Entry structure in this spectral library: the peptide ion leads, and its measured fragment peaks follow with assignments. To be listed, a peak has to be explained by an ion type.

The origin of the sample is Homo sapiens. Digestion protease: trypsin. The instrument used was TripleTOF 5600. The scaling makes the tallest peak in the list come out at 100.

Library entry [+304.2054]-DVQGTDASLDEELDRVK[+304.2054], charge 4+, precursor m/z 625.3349
101.071:5 <Q immonium>; 112.086:3 <R-17 immonium>; 141.066:6 <int. GT-18>; 159.077:5 <int. GT>; 229.116:3 <int. LD>; 256.091:9 <int. GTD-18>
274.105:4 <int. GTD>; 305.209:8 <whole tag>; 353.752:3 <y3^2+>; 420.238:100 <b1>; 451.316:17 <y1>; 491.307:3 <a2>
519.305:30 <b2>; 596.847:6 <y7^2+>; 619.365:3 <a3>; 647.366:22 <b3>; 654.353:11 <y8^2+>; 710.901:7 <y9^2+>
789.932:5 <y11^2+>; 902.456:3 <b6-18>; 920.451:4 <b6>; 1060.525:4 <b8-18>; 1507.828:8 <y10>
Conf.: high

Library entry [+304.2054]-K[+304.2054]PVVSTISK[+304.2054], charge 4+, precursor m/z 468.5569
269.679:5 <y2^2+>; 296.198:5 <int. PVV>; 417.783:7 <b2^2+>; 451.316:68 <y1>; 519.322:11 <y7^2+>; 520.343:6 <y2-18>
538.346:95 <y2>; 651.439:12 <y3>; 737.512:100 <b1>; 905.638:16 <a3>; 933.637:44 <b3>; 1032.699:17 <b4>
1101.712:13 <b5-18>; 1202.779:19 <b6-18>; 1220.770:9 <b6>
Conf.: high